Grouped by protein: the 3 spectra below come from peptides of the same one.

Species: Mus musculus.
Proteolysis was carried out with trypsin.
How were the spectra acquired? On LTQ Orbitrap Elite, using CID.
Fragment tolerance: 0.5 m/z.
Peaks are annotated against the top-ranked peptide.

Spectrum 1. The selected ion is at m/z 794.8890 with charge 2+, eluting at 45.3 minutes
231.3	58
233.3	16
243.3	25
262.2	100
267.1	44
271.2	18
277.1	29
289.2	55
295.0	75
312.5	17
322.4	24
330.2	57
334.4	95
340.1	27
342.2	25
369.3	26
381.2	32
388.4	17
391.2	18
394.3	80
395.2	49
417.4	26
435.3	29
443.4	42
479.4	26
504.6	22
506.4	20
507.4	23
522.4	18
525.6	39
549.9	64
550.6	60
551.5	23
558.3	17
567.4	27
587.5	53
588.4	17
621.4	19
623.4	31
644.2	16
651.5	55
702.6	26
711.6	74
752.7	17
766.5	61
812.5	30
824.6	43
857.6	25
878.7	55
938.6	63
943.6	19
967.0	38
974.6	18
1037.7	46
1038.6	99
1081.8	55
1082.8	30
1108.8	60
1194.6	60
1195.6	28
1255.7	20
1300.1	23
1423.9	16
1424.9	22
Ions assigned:
b3 334.4
y7 711.6
y9 938.6
y14^2 766.5
y11 1108.8
b8 878.7
b6 651.5
y8 824.6
y5 525.6
y5-18 507.4
b14-18 1424.9
y12 1255.7
Candidates, best first:
- GYIM[Oxidation]GINLGEGSYAK | almost certain, 99%

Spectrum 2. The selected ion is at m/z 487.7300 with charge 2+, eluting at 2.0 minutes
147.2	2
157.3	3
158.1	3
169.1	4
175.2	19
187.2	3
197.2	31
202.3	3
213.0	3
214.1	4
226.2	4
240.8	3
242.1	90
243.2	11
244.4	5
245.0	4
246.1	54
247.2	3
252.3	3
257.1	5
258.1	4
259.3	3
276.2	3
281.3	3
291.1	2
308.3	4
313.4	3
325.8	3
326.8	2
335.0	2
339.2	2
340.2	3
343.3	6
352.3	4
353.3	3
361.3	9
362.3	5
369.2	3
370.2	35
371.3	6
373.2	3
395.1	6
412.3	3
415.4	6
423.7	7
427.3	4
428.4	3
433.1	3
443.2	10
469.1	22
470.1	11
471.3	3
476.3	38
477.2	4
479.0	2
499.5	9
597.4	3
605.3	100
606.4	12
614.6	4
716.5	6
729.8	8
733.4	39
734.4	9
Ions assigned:
y5 605.3
b3 242.1
y2 246.1
y6 733.4
y4 476.3
b4 370.2
y1 175.2
y5 13C 606.4
y3 361.3
y6 13C 734.4
b5 499.5
b4 13C 371.3
b4-18 352.3
y4 13C 477.2
Candidates, best first:
- GALQEDDAR | almost certain, 99%

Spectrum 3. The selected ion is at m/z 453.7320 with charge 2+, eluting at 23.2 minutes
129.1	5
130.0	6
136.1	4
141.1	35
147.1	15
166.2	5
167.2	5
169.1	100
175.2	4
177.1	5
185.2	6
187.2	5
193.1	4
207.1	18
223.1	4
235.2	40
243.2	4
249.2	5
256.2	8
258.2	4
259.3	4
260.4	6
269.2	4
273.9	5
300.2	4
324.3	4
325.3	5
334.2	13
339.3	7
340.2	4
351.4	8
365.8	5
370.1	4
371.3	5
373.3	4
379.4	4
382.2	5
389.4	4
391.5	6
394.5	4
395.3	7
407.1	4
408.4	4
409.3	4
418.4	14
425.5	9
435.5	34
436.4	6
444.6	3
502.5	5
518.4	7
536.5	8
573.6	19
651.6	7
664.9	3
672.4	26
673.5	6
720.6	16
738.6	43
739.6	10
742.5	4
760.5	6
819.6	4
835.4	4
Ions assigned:
b2 169.1
y6 738.6
a2 141.1
y6-18 720.6
y1 147.1
y7^2 418.4
y6 13C 739.6
y4 536.5
b3 256.2
y5 651.6
b7 760.5
b7-18 742.5
y3 389.4
y2-17 259.3
Candidates, best first:
- APSDFLEK | almost certain, 98%

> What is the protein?
Testis-specific serine/threonine-protein kinase 1 (Tssk1b, Q61241).

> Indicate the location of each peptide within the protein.
GYIMGINLGEGSYAK (11-25), APSDFLEK (48-55), GALQEDDAR (106-114).

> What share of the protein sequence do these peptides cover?
32 of 365 residues (9%).